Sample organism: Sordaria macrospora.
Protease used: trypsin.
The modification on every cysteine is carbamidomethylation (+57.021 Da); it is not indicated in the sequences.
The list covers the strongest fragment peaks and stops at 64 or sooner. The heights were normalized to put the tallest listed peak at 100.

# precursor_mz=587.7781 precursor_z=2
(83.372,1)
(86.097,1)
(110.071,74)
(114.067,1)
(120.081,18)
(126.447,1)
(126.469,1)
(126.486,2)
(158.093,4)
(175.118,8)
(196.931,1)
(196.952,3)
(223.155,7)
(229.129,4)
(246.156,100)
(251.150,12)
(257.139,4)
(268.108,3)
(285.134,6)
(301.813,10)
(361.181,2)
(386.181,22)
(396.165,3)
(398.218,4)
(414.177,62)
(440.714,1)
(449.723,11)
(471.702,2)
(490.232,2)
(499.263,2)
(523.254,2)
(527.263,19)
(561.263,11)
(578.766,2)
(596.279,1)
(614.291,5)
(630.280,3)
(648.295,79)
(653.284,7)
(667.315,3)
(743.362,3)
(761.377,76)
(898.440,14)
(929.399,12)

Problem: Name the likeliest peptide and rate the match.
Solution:
* (ac)-SFHLSAEDAR [99%]

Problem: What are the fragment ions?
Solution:
246.156 y2
648.295 y6
761.377 y7
110.071 imm(H)
414.177 b3
386.181 a3
527.263 b4
120.081 imm(F)
898.440 y8
251.150 int. HL
929.399 b8
561.263 y5
449.723 y8(2+)
175.118 y1
223.155 int. HL-28
285.134 int. FH
614.291 b5
257.139 int. FH-28
229.129 y2-17
158.093 y1-17
398.218 int. FHL
396.165 b3-18
743.362 y7-18
667.315 b6-18
630.280 y6-18
499.263 a4
361.181 y3
578.766 precursor-18(2+)
523.254 y9(2+)
490.232 y4
440.714 y8-18(2+)
596.279 b5-18
86.097 imm(L/I)

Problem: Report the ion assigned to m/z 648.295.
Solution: You are looking at y6 at m/z 648.295, which corresponds to the last 6 residues (SAEDAR), charge 1+.

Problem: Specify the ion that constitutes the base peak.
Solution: m/z 246.156 = y2; the last 2 residues (AR), charge 1+.

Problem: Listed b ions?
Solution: b3, b4, b5 and b8.

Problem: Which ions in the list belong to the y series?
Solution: y1, y2, y3, y4, y5, y6, y7, y8 and y9.